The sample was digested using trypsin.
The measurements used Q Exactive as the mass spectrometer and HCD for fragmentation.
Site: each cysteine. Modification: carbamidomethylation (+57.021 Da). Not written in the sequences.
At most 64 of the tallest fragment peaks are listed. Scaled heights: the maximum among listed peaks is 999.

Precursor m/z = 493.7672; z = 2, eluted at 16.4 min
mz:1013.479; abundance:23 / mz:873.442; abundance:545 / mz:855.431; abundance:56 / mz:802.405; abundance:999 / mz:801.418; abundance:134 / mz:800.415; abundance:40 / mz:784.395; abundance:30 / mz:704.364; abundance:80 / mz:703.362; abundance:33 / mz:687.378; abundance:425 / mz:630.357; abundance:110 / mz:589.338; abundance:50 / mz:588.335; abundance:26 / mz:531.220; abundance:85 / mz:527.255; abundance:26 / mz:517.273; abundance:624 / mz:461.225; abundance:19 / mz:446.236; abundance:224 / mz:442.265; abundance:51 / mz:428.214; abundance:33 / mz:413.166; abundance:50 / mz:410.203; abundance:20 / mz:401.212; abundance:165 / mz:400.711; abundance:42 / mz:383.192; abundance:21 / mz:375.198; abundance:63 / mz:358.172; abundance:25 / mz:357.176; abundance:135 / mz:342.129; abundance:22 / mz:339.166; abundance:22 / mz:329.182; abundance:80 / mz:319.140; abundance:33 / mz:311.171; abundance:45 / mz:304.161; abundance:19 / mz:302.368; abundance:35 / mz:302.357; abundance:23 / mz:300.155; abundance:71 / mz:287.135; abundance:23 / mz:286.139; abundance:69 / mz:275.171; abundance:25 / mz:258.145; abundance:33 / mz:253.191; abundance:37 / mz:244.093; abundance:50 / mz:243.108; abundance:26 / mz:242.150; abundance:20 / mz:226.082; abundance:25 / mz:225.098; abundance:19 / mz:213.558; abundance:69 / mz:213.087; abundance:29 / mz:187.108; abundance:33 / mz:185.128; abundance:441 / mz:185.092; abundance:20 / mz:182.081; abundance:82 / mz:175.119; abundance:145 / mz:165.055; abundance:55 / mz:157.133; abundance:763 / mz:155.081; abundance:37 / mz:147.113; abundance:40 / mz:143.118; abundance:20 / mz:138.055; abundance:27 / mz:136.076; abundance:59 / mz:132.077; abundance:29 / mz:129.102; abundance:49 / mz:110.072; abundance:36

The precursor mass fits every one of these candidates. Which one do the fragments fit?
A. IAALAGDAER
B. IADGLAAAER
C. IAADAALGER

B. Matches (b and y ions) = 6 for A, 12 for B and 5 for C.

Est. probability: 0.99
Fragment annotation: 157.13 a2; 175.12 y1; 185.13 b2; 242.15 internal GLA; 244.09 internal ADG; 286.14 internal DGL; 287.14 y2-NH3; 300.16 b3; 304.16 y2; 329.18 a4; 339.17 b4-H2O; 357.18 b4; 358.17 y3-NH3; 375.20 y3; 446.24 y4; 517.27 y5; 630.36 y6; 687.38 y7; 784.40 y8-H2O; 802.41 y8; 855.43 y9-H2O; 873.44 y9